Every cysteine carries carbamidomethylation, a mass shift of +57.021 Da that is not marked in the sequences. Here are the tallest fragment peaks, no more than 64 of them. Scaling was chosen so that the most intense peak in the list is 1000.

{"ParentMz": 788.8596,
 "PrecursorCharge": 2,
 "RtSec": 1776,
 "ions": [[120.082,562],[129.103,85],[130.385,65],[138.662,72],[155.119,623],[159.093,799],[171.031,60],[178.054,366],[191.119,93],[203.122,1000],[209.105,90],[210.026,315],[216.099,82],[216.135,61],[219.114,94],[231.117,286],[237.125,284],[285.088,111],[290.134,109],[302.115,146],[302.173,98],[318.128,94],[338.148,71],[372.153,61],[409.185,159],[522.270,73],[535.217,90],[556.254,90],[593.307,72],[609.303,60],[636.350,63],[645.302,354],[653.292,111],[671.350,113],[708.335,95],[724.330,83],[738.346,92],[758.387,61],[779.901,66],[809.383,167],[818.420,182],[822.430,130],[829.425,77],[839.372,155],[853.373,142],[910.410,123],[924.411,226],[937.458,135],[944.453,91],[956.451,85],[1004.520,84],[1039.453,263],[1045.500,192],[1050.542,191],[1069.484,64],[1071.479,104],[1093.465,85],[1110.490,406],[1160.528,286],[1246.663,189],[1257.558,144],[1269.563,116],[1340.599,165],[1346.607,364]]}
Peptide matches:
1) VMWDTDAIHAEAFA [99%]
Modifications: none
Precursor error: +1.2 ppm
Explained intensity: 48%
Cleavages seen: 10 of 13
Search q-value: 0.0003
Precursor neutral mass: 1575.705 Da
Specificity: one end was not made by the enzyme
Peak labels: y2+ at 237.13; y6+ at 645.30; y7+ at 758.39; y8+ at 829.43; y9+ at 944.45; y10+ at 1045.50; y11+ at 1160.53; y12+ at 1346.61; b2+ at 231.12; b9+ at 1069.48; b11+ at 1269.56; b12+ at 1340.60; y2-H2O+ at 219.11; a2+ at 203.12; HA internal at 209.11; MW-CO internal at 290.13; WD internal at 302.12; MW internal at 318.13; HAE internal at 338.15; HAEA internal at 409.19; imm(F) at 120.08; imm(W) at 159.09

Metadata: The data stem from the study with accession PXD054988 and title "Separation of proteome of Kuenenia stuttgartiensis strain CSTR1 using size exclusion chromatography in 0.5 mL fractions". Sample from Candidatus Kuenenia stuttgartensis. Recorded for this sample: run type: fraction series; strain: CSTR1; material: cell extract; extract: size exclusion fraction F4 (0.5 mL); fraction: F4. Digestion of the proteins employed trypsin. Acquisition details: instrument Orbitrap Fusion, fragmentation HCD.